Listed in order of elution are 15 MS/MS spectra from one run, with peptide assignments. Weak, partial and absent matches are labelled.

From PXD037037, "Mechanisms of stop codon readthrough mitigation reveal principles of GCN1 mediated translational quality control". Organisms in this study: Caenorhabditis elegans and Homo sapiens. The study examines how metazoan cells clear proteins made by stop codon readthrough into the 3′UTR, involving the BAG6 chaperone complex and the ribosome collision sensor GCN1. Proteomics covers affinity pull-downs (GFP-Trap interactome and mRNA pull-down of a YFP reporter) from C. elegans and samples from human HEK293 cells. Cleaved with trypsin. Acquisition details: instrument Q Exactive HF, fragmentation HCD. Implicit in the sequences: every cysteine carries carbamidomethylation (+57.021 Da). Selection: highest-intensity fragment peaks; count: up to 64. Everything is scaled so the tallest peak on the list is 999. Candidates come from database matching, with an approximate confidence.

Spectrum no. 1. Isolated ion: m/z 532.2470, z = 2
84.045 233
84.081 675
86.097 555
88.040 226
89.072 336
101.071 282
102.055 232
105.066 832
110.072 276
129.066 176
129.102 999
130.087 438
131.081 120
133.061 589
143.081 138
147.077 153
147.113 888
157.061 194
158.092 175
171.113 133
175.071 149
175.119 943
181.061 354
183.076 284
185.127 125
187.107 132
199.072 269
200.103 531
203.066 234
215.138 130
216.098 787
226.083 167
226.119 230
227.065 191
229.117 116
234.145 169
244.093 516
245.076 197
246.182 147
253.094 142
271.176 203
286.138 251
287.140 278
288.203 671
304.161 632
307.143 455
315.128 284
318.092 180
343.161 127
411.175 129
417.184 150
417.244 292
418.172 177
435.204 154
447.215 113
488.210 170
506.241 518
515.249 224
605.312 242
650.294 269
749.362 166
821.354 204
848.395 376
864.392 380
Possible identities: {"SQNEVAQCK": "99%"}
Matched intensity: 34% | Peptide ends: one end was not made by the enzyme
Annotated peaks: y1-H2O 129.10, y1 147.11, b2 216.10, K-NH3 immonium 84.08, y4 506.24, y2 307.14, y1-NH3 130.09, y7 848.40, Q immonium 101.07, b2-NH3 199.07, y5 605.31, E-H2O immonium 84.05, E immonium 102.06, y3-NH3 418.17, y3 435.20, internal NEV 343.16

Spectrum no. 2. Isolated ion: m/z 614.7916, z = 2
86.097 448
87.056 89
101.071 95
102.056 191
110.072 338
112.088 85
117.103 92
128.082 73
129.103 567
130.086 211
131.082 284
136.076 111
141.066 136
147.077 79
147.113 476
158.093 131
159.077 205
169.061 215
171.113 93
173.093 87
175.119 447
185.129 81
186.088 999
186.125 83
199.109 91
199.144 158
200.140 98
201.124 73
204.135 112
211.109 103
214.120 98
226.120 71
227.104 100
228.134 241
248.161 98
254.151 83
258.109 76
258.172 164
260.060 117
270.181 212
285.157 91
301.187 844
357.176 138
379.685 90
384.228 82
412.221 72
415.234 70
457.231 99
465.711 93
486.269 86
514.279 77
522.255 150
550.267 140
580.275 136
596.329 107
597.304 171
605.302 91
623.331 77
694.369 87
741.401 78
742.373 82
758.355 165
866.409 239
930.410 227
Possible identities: {"ANIGDAHAM[Oxidation]GQK": "70%"}
Annotated peaks: b2 186.09, y1-H2O 129.10, y1 147.11, L/I immonium 86.10, H immonium 110.07, y9-CH4SO 866.41, y9 930.41, b2-NH3 169.06, y1-NH3 130.09, y7 758.36, y10++ 522.26, y5 550.27, internal IGDA 357.18, a2 158.09, Q immonium 101.07, y9++ 465.71, internal NIG 285.16, y7++ 379.69, N immonium 87.06, y5-CH4SO 486.27, y6-CH4SO 623.33

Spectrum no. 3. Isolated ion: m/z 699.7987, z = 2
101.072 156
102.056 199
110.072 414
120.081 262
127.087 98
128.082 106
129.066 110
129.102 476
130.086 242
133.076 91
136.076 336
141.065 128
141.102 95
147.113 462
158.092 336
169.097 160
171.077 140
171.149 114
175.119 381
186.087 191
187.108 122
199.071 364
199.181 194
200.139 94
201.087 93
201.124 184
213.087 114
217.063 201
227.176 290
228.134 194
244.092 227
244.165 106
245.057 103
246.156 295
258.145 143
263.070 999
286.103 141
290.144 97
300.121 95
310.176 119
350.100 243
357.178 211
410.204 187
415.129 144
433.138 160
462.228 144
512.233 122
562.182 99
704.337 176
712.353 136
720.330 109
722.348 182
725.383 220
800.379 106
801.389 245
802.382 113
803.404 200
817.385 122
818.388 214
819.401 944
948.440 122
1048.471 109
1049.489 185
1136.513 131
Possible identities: {"M[Oxidation]DSTEPP[Oxidation]FSEAR": "70%"}
Annotated peaks: b2 263.07, y7 819.40, y1 175.12, b2-CH4SO 199.07, y1-NH3 158.09, y2 246.16, F immonium 120.08, y7-H2O 801.39, b3 350.10, E immonium 102.06, y7++ 410.20, y9 1049.49, y6 722.35, y6-H2O 704.34, b4-H2O 433.14, y4 462.23, b3-CH4SO 286.10, y10 1136.51, y8 948.44, y7-NH3 802.38, b2-H2O 245.06, b5-H2O 562.18

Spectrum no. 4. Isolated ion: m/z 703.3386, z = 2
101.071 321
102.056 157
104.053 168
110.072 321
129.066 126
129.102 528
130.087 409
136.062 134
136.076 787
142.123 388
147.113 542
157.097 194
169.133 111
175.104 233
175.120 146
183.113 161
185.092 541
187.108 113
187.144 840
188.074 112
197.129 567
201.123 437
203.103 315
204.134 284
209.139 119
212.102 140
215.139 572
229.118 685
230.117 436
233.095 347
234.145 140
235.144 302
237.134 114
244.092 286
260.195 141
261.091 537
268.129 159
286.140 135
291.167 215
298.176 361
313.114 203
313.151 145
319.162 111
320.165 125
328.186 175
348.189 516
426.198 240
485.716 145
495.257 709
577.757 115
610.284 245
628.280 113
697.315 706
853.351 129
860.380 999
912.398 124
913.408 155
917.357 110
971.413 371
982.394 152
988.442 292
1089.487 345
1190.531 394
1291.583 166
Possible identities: {"ITTTQYSDFGGSK isolated at M+1": "99%"}
Matched intensity: 57%
Annotated peaks: y8 860.38, a2 187.14, Y immonium 136.08, y5 495.26, y7 697.32, b2 215.14, b2-H2O 197.13, y1 147.11, internal TT-H2O 185.09, y1-H2O 129.10, y4 348.19, y1-NH3 130.09, y11 1190.53, y9-NH3 971.41, b3-H2O 298.18, y10 1089.49, Q immonium 101.07, internal TT 203.10, y9 988.44, y6 610.28, y3 291.17, y12 1291.58, y9-H2O++ 485.72, y2 234.15

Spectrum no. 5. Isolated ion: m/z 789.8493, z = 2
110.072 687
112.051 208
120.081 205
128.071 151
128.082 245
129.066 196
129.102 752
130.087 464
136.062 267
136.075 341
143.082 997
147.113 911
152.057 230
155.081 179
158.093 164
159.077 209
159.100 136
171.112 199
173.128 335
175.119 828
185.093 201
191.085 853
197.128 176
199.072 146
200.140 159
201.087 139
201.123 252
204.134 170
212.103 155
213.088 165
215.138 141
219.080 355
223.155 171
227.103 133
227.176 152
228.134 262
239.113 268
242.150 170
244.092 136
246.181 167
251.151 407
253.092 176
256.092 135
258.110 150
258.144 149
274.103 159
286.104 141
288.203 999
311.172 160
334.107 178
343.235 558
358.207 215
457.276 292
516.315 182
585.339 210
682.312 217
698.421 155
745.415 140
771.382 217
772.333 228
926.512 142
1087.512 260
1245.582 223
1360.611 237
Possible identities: {"SMDGTCNN[Deamidated]LQNPVK": "60%", "SMDGTCN[Deamidated]NLQNPVK": "40%"}
Annotated peaks under the best match: y1 147.11, a2 191.09, y1-H2O 129.10, y3 343.24, y1-NH3 130.09, b2 219.08, y4 457.28, y9 1087.51, y12 1360.61, y11 1245.58, y5 585.34, b3 334.11, y2 246.18, internal NPV 311.17, internal DGT 274.10, y6 698.42, internal DGT-H2O 256.09

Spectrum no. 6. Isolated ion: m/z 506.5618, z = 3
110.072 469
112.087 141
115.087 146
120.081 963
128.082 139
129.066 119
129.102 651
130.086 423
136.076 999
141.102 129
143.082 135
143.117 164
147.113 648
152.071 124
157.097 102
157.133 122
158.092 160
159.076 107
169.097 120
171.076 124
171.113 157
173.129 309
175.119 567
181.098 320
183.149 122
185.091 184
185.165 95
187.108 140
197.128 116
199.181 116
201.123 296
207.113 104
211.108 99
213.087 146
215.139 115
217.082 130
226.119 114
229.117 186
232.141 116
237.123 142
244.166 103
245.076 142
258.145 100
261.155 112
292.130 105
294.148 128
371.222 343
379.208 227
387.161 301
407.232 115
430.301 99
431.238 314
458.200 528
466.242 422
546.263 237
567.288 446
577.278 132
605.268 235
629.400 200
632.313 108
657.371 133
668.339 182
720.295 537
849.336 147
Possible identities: {"RDDAFDETTSFGR isolated at M+1": "99%"}
Matched intensity: 34%
Annotated peaks: F immonium 120.08, y1 175.12, b6 720.30, b4 458.20, y5 567.29, y4 466.24, b3 387.16, b5 605.27, y3 379.21, y6 668.34, y1-NH3 158.09, b7 849.34, R-NH3 immonium 112.09, y2 232.14, internal SFG 292.13

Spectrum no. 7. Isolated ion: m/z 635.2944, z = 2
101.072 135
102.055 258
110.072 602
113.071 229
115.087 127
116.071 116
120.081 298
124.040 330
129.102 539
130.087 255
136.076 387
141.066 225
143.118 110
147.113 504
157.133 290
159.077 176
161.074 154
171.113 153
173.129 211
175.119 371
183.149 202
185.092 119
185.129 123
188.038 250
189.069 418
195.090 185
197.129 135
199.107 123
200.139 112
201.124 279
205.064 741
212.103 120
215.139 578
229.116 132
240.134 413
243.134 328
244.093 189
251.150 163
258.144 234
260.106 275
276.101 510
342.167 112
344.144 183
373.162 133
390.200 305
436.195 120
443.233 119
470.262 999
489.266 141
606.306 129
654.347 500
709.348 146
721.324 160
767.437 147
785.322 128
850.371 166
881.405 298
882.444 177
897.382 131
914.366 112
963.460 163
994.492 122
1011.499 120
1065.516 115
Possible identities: {"GM[Oxidation]ALGN[Deamidated]GYVNEK": "98%"}
Matched intensity: 31%
Annotated peaks: b2 205.06, y1-H2O 129.10, b3 276.10, y1 147.11, Y immonium 136.08, y3 390.20, y8 881.41, E immonium 102.06, y1-NH3 130.09, y2-H2O 258.14, b2-CH4SO 141.07, y6 709.35, y4 489.27, y9 994.49, b3-CH4SO 212.10, y10 1065.52

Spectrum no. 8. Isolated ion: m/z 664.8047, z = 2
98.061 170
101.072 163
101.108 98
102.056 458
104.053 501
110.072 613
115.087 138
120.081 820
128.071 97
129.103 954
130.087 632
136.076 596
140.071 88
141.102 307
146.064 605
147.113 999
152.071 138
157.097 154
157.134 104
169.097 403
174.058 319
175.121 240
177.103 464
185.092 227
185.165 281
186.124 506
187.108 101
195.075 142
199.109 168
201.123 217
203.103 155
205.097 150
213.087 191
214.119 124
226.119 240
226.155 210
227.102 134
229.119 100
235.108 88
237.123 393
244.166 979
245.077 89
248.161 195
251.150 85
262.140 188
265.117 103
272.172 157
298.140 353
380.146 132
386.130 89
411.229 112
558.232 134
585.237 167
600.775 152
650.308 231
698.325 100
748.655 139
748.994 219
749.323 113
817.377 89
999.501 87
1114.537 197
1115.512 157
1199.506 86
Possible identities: {"TYDLHICYDK isolated at M+1": "99%"}
Matched intensity: 30%
Annotated peaks: y1 147.11, y1-H2O 129.10, y1-NH3 130.09, H immonium 110.07, Y immonium 136.08, a2 237.12, y2 262.14, y4 585.24, b3 380.15, b2 265.12, y5 698.33, K immonium 101.11, y6-H2O 817.38

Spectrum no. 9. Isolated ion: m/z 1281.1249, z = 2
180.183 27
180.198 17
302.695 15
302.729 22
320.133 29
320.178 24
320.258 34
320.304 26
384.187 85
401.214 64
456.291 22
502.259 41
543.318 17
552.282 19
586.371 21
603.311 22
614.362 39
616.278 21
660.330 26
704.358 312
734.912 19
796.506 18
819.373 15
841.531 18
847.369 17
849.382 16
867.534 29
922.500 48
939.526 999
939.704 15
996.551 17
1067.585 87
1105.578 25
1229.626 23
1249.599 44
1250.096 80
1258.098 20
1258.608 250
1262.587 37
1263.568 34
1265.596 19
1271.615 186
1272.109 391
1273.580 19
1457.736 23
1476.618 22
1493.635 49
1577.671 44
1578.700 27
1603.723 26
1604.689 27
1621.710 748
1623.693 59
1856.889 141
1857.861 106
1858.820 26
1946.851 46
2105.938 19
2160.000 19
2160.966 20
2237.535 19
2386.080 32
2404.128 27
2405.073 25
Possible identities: {"RTVVSAPIDGAPGTATCSDTTTPER isolated at M+1": "99%"}
Matched intensity: 73%
Annotated peaks: b9 939.53, y16 1621.71, prec-NH3++ 1272.11, y6 704.36, prec-H2O++ 1271.62, b19 1856.89, b11 1067.59, y3-NH3 384.19, y3 401.21, y14 1493.64, b9-NH3 922.50, y19 1946.85, y4 502.26, b6 614.36, b24 2386.08, y16-NH3 1604.69, y24 2404.13, y16-H2O 1603.72, b4 456.29, y14-NH3 1476.62, y5 603.31, a6 586.37, b22 2160.00, b5 543.32, b10 996.55, y7 819.37

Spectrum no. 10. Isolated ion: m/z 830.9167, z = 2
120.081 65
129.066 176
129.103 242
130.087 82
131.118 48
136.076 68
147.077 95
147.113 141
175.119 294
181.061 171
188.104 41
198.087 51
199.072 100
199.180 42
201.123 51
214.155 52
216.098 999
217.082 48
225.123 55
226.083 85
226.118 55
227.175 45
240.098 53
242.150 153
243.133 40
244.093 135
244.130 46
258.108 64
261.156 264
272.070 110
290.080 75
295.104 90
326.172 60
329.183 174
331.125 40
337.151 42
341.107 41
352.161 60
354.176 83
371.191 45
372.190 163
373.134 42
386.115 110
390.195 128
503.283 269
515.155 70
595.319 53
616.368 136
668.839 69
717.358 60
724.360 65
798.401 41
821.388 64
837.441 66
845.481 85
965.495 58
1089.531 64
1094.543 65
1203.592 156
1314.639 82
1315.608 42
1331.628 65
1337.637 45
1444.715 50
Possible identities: {"SQLQNDETQILENK isolated at M+1": "99%"}
Matched intensity: 59%
Annotated peaks: b2 216.10, y4 503.28, y2 261.16, y1-H2O 129.10, b3 329.18, y3-H2O 372.19, y10 1203.59, internal QL 242.15, y1 147.11, y5 616.37, internal EN 244.09, y3 390.20, b2-NH3 199.07, internal EN-H2O 226.08, y7 845.48, y1-NH3 130.09, y11-NH3 1314.64, y11 1331.63, y9 1089.53, internal LE-H2O 225.12, internal QL-CO 214.16, b2-H2O 198.09, y12 1444.72, y2-NH3 244.13, internal IL 227.18, internal IL-CO 199.18, a2 188.10, internal LE 243.13

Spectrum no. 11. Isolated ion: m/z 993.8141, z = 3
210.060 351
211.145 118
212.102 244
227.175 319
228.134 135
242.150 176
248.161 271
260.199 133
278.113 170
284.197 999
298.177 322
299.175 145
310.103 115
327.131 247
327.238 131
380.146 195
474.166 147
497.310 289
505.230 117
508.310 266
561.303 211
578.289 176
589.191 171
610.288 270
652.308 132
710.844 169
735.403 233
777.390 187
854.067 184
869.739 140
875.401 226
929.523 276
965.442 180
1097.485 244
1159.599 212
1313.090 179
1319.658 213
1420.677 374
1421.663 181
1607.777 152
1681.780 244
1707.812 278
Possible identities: {"IIGAPNDM[Oxidation]DGTAVTSVTCGEQHTVFLTK isolated at M+1": "50%", "IIGAPN[Deamidated]DM[Oxidation]DGTAVTSVTCGEQHTVFLTK": "35%", "IIGAP[Oxidation]NDMDGTAVTSVTCGEQHTVFLTK isolated at M+1": "5%"}
Annotated peaks under the best match: b3 284.20, y12 1420.68, b2 227.18, y15 1707.81, y2 248.16, y4 508.31, internal PND 327.13, y11 1319.66, y10 1159.60, internal IGA 242.15, internal PNDM[Oxidation]D 589.19, y12++ 710.84, internal PNDM[Oxidation] 474.17

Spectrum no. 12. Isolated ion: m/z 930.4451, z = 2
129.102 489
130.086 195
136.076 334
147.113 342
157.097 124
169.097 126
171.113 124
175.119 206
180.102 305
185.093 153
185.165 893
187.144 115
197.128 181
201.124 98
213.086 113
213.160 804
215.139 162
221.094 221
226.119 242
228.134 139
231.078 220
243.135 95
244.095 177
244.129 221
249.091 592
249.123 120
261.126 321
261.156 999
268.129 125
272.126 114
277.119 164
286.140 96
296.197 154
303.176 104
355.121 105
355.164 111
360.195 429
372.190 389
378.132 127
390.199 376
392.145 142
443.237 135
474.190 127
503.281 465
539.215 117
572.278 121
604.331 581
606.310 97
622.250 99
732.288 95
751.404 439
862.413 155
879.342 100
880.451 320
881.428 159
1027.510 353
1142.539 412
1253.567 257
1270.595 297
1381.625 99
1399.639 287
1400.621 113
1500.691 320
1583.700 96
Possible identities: {"VLM[Oxidation]TEQDFEFTLENK": "99%"}
Matched intensity: 73% | Peptide ends: one end was not made by the enzyme
Annotated peaks: y2 261.16, a2 185.17, b2 213.16, internal M[Oxidation]T 249.09, y5 604.33, y1-H2O 129.10, y4 503.28, y6 751.40, b3 360.20, y9 1142.54, y3-H2O 372.19, y3 390.20, y8 1027.51, y1 147.11, internal LM[Oxidation] 261.13, y12 1500.69, y10 1270.60, y11 1399.64, y10-NH3 1253.57, y2-NH3 244.13, internal M[Oxidation]T-CO 221.09, y1-NH3 130.09, internal TL-H2O 197.13, internal QD 244.10, internal FE 277.12, internal TL 215.14, b3-CH4SO 296.20, internal DFE 392.15, b4-H2O 443.24, internal M[Oxidation]TE 378.13, b5-H2O 572.28, internal FT 249.12, internal DFEF 539.22, internal TL-CO 187.14, y11-H2O 1381.63, internal LE 243.14

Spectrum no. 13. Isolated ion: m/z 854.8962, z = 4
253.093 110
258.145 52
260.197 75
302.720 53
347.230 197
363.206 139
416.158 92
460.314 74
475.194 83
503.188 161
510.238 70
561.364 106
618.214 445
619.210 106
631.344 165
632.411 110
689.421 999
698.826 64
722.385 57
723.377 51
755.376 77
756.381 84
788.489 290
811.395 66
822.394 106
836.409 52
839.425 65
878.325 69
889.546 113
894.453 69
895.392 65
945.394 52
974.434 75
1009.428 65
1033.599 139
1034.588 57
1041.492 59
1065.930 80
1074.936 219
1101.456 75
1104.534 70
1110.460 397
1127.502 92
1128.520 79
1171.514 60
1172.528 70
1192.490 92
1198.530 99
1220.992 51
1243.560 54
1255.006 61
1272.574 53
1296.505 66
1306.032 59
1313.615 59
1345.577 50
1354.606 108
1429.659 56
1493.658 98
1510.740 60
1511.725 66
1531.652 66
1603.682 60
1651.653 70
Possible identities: {"SDYHDPYTSDDELLHTGSDAYGSTVGATISLK isolated at M+1": "90%"}
Matched intensity: 57%
Annotated peaks: y7 689.42, b5 618.21, b20++ 1110.46, y8 788.49, b19++ 1074.94, y3 347.23, b4 503.19, y11 1033.60, y9 889.55, internal HD 253.09, y5 561.36, internal DYH 416.16, a4 475.19, b19-H2O++ 1065.93, y16-NH3++ 755.38, b20-H2O++ 1101.46, y2 260.20, y4 460.31, b14 1651.65, b7 878.33, b23-H2O++ 1255.01, b16++ 945.39, internal TVG 258.15

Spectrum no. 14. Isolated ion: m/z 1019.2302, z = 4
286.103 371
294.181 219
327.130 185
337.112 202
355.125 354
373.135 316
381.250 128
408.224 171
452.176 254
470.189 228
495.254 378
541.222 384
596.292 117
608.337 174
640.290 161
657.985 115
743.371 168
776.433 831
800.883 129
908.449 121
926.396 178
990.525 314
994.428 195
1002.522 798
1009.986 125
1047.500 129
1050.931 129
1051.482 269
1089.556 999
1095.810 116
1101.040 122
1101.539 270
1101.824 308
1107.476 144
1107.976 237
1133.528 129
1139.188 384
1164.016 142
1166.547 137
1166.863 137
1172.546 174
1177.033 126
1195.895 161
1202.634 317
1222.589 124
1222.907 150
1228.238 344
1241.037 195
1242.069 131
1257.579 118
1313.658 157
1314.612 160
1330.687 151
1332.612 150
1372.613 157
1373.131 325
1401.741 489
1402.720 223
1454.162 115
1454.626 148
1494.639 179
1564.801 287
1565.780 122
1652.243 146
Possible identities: {"ESSSPAVINSIEDHDQYVGNDNHYAQISPEPALSNFK isolated at M+1": "95%"}
Matched intensity: 56%
Annotated peaks: y10 1089.56, y7 776.43, y9 1002.52, y13 1401.74, b6-H2O 541.22, y30+++ 1139.19, y4 495.25, b3-H2O 286.10, y33+++ 1228.24, y11 1202.63, b4-H2O 373.14, y14 1564.80, y20++ M+1 1101.54, y19++ 1051.48, b5-H2O 470.19, y2 294.18, y5 608.34, y3 408.22, b7-H2O 640.29, y32+++ 1195.90, y12-NH3 1313.66, y24++ 1372.61, y12 1330.69, internal PAVI 381.25, y20++ 1101.04, y16++ 908.45

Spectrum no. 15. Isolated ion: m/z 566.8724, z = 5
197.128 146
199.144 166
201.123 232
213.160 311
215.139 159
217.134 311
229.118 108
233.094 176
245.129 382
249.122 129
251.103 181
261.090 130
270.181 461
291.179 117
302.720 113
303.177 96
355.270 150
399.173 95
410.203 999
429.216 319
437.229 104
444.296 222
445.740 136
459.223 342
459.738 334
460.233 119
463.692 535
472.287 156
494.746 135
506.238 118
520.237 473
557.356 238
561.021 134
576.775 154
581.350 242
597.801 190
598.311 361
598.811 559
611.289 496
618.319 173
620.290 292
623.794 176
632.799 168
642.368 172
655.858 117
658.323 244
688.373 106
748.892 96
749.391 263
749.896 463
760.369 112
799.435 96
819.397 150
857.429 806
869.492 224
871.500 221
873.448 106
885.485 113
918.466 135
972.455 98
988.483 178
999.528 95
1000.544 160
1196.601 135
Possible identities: {"MN[Deamidated]REHQELLSMPVEFDYEHGLVR": "70%", "MNREHQ[Deamidated]ELLSMPVEFDYEHGLVR": "10%"}
Annotated peaks under the best match: b7++ 463.69, b10-H2O++ 611.29, b8++ 520.24, internal GLV 270.18, internal LSMP 429.22, b10++ 620.29, y5 581.35, y4 444.30, y8 988.48, y10-H2O++ 623.79, y10++ 632.80, b9++ 576.78, y8++ 494.75, y5++ 291.18, y7 873.45, y7++ 437.23, b6++ 399.17